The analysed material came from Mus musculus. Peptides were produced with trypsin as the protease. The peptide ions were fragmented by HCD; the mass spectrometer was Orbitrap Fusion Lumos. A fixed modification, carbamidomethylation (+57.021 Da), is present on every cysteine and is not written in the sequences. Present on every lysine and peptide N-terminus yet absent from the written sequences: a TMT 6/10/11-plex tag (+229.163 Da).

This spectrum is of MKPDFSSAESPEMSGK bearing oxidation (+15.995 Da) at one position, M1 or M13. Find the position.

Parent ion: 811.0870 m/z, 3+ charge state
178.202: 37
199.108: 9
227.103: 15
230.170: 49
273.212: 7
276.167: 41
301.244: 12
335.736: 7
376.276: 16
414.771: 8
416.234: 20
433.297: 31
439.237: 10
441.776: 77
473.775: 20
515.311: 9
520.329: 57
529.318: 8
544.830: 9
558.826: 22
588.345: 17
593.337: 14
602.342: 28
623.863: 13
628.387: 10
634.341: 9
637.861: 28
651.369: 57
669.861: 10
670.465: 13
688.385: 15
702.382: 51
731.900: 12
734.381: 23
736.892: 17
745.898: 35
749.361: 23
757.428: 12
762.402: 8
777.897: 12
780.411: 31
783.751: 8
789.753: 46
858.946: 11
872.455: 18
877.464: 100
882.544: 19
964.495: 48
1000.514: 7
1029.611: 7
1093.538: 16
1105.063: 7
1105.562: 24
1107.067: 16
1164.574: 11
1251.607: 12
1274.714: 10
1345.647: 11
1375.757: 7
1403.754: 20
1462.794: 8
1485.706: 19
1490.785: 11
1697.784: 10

The fragment evidence, y4 at 651.369, y6 at 877.464 and y7 at 964.495, agrees with M1 but not with M13. The peptide is M(+15.99)KPDFSSAESPEMSGK, with the modification on M1.

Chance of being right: 99%
Annotation:
* 376.28 = y1
* 433.30 = y2
* 520.33 = y3
* 651.37 = y4
* 780.41 = y5
* 877.46 = y6
* 439.24 = y6++
* 964.50 = y7
* 1093.54 = y8
* 1164.57 = y9
* 1251.61 = y10
* 1485.71 = y12
* 1697.78 = y14
* 473.78 = b4++
* 634.34 = b7++
* 669.86 = b8++
* 734.38 = b9++
* 777.90 = b10++
* 762.40 = y5-H2O
* 670.47 = b2-CH4SO
* 882.54 = b4-CH4SO
* 1029.61 = b5-CH4SO
* 1274.71 = b8-CH4SO
* 1403.75 = b9-CH4SO
* 1490.79 = b10-CH4SO
* 789.75 = precursor-CH4SO+++
* 230.17 = intact tag